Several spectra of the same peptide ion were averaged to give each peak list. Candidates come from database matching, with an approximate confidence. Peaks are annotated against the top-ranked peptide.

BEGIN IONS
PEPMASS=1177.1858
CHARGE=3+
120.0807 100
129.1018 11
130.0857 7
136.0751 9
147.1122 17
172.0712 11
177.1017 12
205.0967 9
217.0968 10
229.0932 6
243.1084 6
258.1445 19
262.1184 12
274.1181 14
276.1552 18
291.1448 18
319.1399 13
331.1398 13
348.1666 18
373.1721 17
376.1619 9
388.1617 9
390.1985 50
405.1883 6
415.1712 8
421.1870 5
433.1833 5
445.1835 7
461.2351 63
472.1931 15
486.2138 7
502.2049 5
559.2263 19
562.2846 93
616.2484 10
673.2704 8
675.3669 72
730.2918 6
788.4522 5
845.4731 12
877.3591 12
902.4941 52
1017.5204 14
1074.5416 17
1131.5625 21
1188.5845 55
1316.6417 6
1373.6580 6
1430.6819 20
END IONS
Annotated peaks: 120.0807: F immonium | 562.2846: y5 | 675.3669: y6 | 461.2351: y4 | 1188.5845: y13 | 902.4941: y9 | 390.1985: y3 | 1131.5625: y12 | 1430.6819: y17 | 559.2263: b8-H2O | 258.1445: y2-H2O | 348.1666: a5 | 276.1552: y2 | 291.1448: a4 | 373.1721: y3-NH3 | 147.1122: y1 | 1074.5416: y11 | 472.1931: b7-H2O | 1017.5204: y10 | 319.1399: b4 | 877.3591: b12-H2O | 177.1017: int GF-CO | 262.1184: int GGF | 845.4731: y8 | 129.1018: y1-H2O | 172.0712: b3 | 616.2484: b9-H2O | 376.1619: b5 | 205.0967: int GF | 136.0751: Y immonium | 673.2704: b10-H2O | 415.1712: b6-H2O | 130.0857: y1-NH3 | 405.1883: a6 | 1373.6580: y16 | 1316.6417: y15 | 730.2918: b11-H2O | 243.1084: int GGGA | 788.4522: y7 | 433.1833: b6
Suggested sequence: GGGFGGGSGGGFGGGYGSGFGGFGGFGGGAGGGDGGILTANEK (90%)
Modifications: none
Calculated mass: 3528.5355 Da
Matched intensity: 92%
Backbone bonds with an ion: 20 of 42
Protein match: Keratin, type I cytoskeletal 9 (KRT9, P35527)
Protein positions: 112-154

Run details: The material is from Homo sapiens. Fragment ions were generated by HCD.